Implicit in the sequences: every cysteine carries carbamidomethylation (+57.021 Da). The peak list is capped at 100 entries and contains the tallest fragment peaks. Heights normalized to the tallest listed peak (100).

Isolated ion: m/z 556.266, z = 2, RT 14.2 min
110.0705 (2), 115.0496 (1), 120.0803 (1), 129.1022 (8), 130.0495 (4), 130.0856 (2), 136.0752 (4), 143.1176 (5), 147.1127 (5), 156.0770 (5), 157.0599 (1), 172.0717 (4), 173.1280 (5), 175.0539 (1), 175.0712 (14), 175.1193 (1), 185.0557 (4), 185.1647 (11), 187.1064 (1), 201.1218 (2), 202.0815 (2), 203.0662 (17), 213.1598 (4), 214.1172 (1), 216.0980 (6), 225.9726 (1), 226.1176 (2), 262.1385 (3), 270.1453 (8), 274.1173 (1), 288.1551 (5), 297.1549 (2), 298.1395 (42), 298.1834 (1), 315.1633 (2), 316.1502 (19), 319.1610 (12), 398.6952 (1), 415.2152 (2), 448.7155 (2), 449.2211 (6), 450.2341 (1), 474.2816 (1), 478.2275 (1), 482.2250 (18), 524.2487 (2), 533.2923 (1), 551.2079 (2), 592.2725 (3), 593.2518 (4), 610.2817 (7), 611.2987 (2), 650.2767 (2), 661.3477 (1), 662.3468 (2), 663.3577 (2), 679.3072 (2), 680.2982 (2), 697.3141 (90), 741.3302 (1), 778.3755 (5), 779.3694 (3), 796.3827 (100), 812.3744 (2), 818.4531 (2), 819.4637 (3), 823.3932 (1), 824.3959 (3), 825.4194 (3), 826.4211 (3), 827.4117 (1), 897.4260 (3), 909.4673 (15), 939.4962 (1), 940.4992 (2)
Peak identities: 129.1022 is y1-H2O, 130.0856 is y1-NH3, 136.0752 is imm Y, 147.1127 is y1, 173.1280 is internal SI-CO, 175.0712 is a2, 185.0557 is b2-H2O, 185.1647 is internal IV-CO, 187.1064 is internal VS, 201.1218 is internal SI, 203.0662 is b2, 213.1598 is internal IV, 216.0980 is internal SQ, 262.1385 is y2, 288.1551 is a3, 297.1549 is internal VSQ-H2O, 298.1395 is b3-H2O, 315.1633 is internal VSQ, 316.1502 is b3, 319.1610 is y3, 398.6952 is y7++, 415.2152 is b4, 478.2275 is internal VSQY, 482.2250 is y4, 592.2725 is y5-H2O, 593.2518 is y5-NH3, 610.2817 is y5, 679.3072 is y6-H2O, 697.3141 is y6, 778.3755 is y7-H2O, 796.3827 is y7, 909.4673 is y8
Proposed sequence: DSIVSQYGDK (prob. 99%)
Elemental formula: C47H74N12O19 | Calculated mass: 1110.5193 Da | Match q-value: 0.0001 | Source protein: Sidoreflexin (SFXN2, A0A8D3CWA8) | Protein positions: 305-314 | Organism: Scophthalmus maximus | Neutral mass: 1110.517 Da

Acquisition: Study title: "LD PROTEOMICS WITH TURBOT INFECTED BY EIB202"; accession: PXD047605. Sampled organism(s): Scophthalmus maximus. Experimental condition: material: liver lipid droplets; time: 48 hours post-injection; treatment: PBS injection (control). Proteins were digested with trypsin. Which instrument and fragmentation? Q Exactive HF and HCD.